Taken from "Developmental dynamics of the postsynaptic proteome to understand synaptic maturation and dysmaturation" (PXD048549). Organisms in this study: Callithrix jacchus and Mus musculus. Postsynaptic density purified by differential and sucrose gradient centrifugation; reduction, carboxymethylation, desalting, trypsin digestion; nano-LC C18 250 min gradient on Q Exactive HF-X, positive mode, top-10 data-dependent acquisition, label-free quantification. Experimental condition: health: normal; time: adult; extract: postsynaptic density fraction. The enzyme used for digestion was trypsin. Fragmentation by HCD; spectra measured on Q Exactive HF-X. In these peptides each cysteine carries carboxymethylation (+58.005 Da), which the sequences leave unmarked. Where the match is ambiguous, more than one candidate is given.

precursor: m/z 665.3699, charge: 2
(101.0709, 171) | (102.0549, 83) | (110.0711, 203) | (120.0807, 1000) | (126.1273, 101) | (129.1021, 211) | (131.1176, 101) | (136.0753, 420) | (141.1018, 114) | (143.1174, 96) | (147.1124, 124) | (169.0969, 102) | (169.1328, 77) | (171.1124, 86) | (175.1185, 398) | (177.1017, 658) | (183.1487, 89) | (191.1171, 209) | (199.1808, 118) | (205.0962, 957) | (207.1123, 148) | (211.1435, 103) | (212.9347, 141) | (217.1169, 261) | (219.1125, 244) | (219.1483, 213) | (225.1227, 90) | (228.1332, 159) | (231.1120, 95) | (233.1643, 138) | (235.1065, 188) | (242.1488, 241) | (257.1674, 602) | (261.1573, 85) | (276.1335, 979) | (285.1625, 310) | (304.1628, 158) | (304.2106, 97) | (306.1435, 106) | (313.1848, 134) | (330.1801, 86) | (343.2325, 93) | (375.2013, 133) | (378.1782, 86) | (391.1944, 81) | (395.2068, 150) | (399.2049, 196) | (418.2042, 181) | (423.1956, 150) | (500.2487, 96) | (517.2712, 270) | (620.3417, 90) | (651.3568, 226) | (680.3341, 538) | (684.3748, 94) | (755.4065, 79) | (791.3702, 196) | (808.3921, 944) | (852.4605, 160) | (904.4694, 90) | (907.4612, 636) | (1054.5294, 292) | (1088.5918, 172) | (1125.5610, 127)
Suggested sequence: IQALESILASER
ID confidence: highly likely
Chemical formula: C57H100N16O20
Intensity explained: 11%
Backbone bonds with an ion: 6 of 11
Residues the ladder does not order: I1-Q2, E5-A9
Ion assignments: 175.1185 = y1; 304.1628 = y2; 391.1944 = y3; 904.4694 = y8; 1088.5918 = y10; 242.1488 = b2; 313.1848 = b3; 225.1227 = b2-NH3; 101.0709 = immonium Q; 102.0549 = immonium E
Probable second peptide in the scan: GFAFVQYVNER (2+), giving 205.0962 = b2; 276.1335 = b3; 418.2042 = y3; 517.2712 = y4; 680.3341 = y5; 808.3921 = y6; 907.4612 = y7; 1054.5294 = y8; 1125.5610 = y9